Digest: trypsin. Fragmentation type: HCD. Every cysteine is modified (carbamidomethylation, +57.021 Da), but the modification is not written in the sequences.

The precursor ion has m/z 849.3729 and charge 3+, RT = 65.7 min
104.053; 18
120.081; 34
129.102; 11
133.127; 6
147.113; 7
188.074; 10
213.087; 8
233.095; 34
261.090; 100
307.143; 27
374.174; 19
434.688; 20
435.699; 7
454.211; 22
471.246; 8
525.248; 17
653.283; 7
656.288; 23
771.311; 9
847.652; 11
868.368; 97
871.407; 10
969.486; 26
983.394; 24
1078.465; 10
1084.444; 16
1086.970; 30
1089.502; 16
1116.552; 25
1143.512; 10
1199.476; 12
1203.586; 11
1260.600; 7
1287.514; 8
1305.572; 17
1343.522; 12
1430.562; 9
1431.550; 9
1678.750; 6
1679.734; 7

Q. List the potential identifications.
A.
1) MELPQRDVFSGSDTDPDMAFCK - 99%

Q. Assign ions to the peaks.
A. 261.090 [b2]; 868.368 [y7]; 233.095 [a2]; 120.081 [immonium F]; 1086.970 [y19²⁺]; 307.143 [y2]; 969.486 [b8]; 1116.552 [b9]; 983.394 [y8]; 656.288 [y5]; 454.211 [y3]; 434.688 [y7²⁺]; 374.174 [b3]; 104.053 [immonium M]; 525.248 [y4]; 1084.444 [y9]; 1343.522 [y12]; 1199.476 [y10]; 129.102 [y1-H2O]; 1203.586 [b10]; 1143.512 [y20²⁺]; 1078.465 [y19-NH3²⁺]; 771.311 [y6]; 1430.562 [y13]; 213.087 [int DP]; 1260.600 [b11]; 147.113 [y1]; 1678.750 [b15]